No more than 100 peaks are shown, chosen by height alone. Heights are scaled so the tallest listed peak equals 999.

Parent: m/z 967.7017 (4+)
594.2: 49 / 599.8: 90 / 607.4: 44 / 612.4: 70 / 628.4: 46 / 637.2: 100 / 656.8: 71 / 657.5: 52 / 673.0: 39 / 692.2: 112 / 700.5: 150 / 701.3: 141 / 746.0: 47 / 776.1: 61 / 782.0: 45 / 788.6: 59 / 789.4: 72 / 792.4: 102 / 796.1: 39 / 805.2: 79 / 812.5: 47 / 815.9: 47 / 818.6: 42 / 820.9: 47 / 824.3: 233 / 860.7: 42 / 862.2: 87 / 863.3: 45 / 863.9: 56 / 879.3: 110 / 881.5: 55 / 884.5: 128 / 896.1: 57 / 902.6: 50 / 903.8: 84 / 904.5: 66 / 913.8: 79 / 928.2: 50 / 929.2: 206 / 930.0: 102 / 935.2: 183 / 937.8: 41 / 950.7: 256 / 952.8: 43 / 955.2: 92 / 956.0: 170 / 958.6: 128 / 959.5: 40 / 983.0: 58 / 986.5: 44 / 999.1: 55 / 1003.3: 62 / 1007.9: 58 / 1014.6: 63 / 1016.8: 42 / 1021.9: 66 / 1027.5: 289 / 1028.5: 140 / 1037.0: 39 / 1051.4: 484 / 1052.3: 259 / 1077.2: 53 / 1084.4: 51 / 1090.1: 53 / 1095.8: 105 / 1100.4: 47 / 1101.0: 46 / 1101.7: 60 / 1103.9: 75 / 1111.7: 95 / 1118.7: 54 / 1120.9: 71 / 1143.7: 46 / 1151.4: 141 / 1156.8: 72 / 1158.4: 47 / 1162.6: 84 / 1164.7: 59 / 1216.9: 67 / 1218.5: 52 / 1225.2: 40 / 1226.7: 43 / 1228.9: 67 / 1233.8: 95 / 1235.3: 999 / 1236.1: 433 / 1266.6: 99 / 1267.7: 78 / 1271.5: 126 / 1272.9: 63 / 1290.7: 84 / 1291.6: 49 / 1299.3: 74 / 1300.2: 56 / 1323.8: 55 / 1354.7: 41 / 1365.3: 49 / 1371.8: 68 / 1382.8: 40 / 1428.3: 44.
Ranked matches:
- GEEADKSAPEQEQPATVSQEEDQVSAIHSSEGLEQK: 90%
PTMs: none | Molecular formula: C158H251N45O68 | Calculated mass: 3866.7566 Da | Explained intensity: 23% | Bond coverage: 5 of 35 | Measured neutral mass: 3866.778 Da | Order taken from the database: G1-E12, P14-A15, T16-V17, S18-S25, A26-K36
Labelled peaks: 599.8 is y11 2+; 1151.4 is y21 2+; 1235.3 is y23 2+; 1271.5 is b12; 700.5 is b13 2+; 884.5 is b17 2+; 1233.8 is b23-H2O 2+; 1051.4 is y19 2+ or y29 3+

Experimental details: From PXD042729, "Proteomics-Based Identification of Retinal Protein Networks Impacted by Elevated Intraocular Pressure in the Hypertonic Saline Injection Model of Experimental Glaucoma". The biological material was derived from Rattus norvegicus. Sample details: strain: Brown Norway; material: retina. Protein digestion was performed with trypsin. MS/MS acquired on LTQ Orbitrap Velos. Fragment m/z values are accurate only to about 0.5.